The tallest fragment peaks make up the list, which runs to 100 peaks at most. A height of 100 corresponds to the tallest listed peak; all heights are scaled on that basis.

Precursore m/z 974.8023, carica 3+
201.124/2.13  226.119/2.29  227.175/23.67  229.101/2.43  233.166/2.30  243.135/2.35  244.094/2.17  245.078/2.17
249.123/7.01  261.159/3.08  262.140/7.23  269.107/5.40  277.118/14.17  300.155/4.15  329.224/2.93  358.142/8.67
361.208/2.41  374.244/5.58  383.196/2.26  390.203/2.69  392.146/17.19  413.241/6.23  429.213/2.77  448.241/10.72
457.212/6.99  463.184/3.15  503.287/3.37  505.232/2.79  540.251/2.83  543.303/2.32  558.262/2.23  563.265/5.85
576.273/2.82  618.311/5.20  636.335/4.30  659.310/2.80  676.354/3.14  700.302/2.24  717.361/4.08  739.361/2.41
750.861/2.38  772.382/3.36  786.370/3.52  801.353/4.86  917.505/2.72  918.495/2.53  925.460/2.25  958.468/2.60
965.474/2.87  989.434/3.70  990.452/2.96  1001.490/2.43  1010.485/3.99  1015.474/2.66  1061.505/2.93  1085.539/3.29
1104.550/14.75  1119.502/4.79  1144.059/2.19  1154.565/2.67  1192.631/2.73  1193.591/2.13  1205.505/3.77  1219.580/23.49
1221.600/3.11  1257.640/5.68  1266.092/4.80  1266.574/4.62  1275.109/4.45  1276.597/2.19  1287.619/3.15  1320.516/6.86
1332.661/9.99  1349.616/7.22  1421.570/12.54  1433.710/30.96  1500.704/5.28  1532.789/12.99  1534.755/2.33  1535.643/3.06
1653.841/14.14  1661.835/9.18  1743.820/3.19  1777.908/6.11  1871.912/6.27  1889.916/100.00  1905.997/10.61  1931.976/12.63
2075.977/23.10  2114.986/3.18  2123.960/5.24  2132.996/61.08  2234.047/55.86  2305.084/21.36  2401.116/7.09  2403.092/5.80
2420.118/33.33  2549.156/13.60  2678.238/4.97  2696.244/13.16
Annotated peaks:
m/z 1889.916: y17
m/z 2132.996: y20
m/z 2234.047: y21
m/z 2420.118: y23
m/z 1433.710: y13
m/z 227.175: b2
m/z 1219.580: y11
m/z 2075.977: y19
m/z 2305.084: y22
m/z 392.146: internal FED
m/z 1104.550: y10
m/z 277.118: internal FE
m/z 2549.156: y24
m/z 2696.244: y25
m/z 1532.789: y14
m/z 448.241: y4
m/z 1332.661: y12
m/z 1661.835: y15
m/z 358.142: internal EPM
m/z 262.140: y2
m/z 249.123: internal FE-CO
m/z 457.212: internal PMEV
m/z 1871.912: y17-H2O
m/z 563.265: y5
m/z 2403.092: y23-NH3
m/z 374.244: b3
m/z 618.311: b5
m/z 2678.238: y25-H2O
m/z 1266.092: y24-H2O++
m/z 1266.574: y24-NH3++
m/z 717.361: y13++
m/z 503.287: b4
m/z 772.382: b7-H2O
m/z 2114.986: y20-H2O
m/z 463.184: internal FEDA
m/z 676.354: y6
m/z 261.159: internal LF
m/z 505.232: internal LFED
m/z 390.203: internal LFE
m/z 1015.474: b10-H2O
m/z 918.495: y8
m/z 229.101: internal PM
m/z 361.208: y3
m/z 233.166: internal LF-CO
m/z 558.262: internal PMEVT
m/z 245.078: internal ED
m/z 244.094: internal GGE
m/z 201.124: internal VT
Likeliest peptide: LLFEDATGGEPMEVTIDEGNKLDSVDK
Confidence: almost certain, 99%
Mass error: -0.0 ppm
Backbone bonds with an ion: 20 of 26
Residues the ladder does not order: G9-E10, P11-M12, E18-G19, N20-K21, D26-K27

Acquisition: Material from Nematostella vectensis was analysed. Digestion was done with trypsin. The measurements were made on Q Exactive. The peak lists were processed by MaxQuant, which moves fragments of known charge to their 1+ m/z.